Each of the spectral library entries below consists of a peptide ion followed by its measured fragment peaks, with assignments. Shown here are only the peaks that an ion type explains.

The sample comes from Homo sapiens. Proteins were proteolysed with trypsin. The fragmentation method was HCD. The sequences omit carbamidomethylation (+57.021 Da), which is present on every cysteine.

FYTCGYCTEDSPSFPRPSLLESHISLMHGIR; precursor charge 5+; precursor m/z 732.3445
102.055 23 immonium E
110.072 43 immonium H
120.081 76 immonium F
133.043 46 immonium C(cam)
136.076 100 immonium Y
175.119 12 y1
203.103 10 internal TE-CO
231.097 13 internal TE
262.086 28 internal TC
283.144 70 a2
311.139 34 b2
319.107 11 internal TCG
345.225 11 y3
381.123 18 internal CGY
412.188 11 b3
482.172 12 internal YTCG
482.283 15 y4
532.297 12 y9^2+
575.813 16 y10^2+
611.231 10 b5-H2O
613.325 12 y5
629.238 17 b5
726.402 24 y6
758.745 57 y20^3+
759.079 99 y20^3+ isotope
774.296 15 b6-H2O
787.758 41 y21^3+
792.302 22 b6
813.442 72 y7
826.098 71 y22^3+
869.113 32 y23^3+
869.445 57 y23^3+ isotope
902.794 38 y24^3+
926.527 33 y8
956.145 13 y25^3+
956.477 25 y25^3+ isotope
P(correct): 99%